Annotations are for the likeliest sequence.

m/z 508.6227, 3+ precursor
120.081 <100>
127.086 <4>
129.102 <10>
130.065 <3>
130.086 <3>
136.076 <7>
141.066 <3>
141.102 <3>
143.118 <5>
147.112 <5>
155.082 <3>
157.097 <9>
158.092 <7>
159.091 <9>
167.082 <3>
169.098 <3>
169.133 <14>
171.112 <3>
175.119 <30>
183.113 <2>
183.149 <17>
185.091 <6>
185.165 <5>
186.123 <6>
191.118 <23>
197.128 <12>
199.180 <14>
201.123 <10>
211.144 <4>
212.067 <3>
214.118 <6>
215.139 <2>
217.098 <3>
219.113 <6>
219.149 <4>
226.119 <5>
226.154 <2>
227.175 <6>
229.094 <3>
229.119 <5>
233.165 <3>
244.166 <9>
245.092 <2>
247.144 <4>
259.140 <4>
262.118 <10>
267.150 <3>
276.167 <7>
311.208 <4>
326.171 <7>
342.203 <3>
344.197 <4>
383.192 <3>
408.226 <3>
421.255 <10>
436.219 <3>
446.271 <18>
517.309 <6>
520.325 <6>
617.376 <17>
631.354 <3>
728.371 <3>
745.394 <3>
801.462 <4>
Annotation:
m/z 175.119: y1
m/z 276.167: y2
m/z 446.271: y4
m/z 517.309: y5
m/z 631.354: y6
m/z 745.394: y7
m/z 226.119: b3
m/z 158.092: y1-NH3
m/z 259.140: y2-NH3
m/z 186.123: y3-H2O++
m/z 728.371: y7-NH3
m/z 436.219: b5-H2O
Assignment: AGPIDILVNNAGITR
Estimated confidence: 99%
Could also be: none in contention
Molecular formula: C66H114N20O21
Calculated monoisotopic mass: 1522.8467 Da
Cleavages seen: 7 of 14
From protein: 3-oxoacyl-[acyl-carrier-protein] reductase FabG (fabG_5, A0A080LSW6)
Precursor neutral mass: 1522.846 Da
Order not shown by the fragments: A1-P3, I4-V8, G12-I13

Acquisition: Sample conditions: organism: wastewater treatment plant microbial community; extract: total protein, tryptic peptides. Digestion of the proteins employed trypsin. Acquisition: HCD on Q Exactive Plus.